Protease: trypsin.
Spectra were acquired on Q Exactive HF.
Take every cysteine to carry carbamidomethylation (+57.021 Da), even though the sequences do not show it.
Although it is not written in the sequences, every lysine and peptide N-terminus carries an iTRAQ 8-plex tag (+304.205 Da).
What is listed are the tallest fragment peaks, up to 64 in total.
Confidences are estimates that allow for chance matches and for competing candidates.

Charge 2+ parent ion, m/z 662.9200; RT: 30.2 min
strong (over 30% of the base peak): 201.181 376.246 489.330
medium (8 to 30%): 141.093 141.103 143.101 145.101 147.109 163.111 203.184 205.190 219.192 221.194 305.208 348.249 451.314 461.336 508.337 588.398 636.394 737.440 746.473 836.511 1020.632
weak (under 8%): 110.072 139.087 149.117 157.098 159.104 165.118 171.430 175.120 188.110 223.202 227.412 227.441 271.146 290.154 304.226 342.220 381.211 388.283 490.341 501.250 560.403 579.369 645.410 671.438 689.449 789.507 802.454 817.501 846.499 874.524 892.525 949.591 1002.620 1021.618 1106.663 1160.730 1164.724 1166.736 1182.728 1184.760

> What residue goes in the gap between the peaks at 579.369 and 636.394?
The gap equals 57.025 and corresponds to glycine (G), which has a residue mass of 57.021.

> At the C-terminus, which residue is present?
K = lysine.

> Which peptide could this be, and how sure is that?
{"ALVTGAGK": "99%"}

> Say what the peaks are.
{"y(1)": 451.314, "y(2)": 508.337, "y(3)": 579.369, "y(4)": 636.394, "y(5)": 737.440, "y(6)": 836.511, "y(7)": 949.591, "b(1)": 376.246, "b(2)": 489.330, "b(3)": 588.398, "b(4)": 689.449, "b(5)": 746.473, "b(6)": 817.501, "b(7)": 874.524, "b(4)-H2O": 671.438, "a(1)": 348.249, "a(2)": 461.336, "a(3)": 560.403, "a(6)": 789.507, "tag ion": 305.208}

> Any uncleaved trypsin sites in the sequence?
Missed cleavages: none.

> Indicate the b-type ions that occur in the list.
b1, b2, b3, b4, b5, b6 and b7.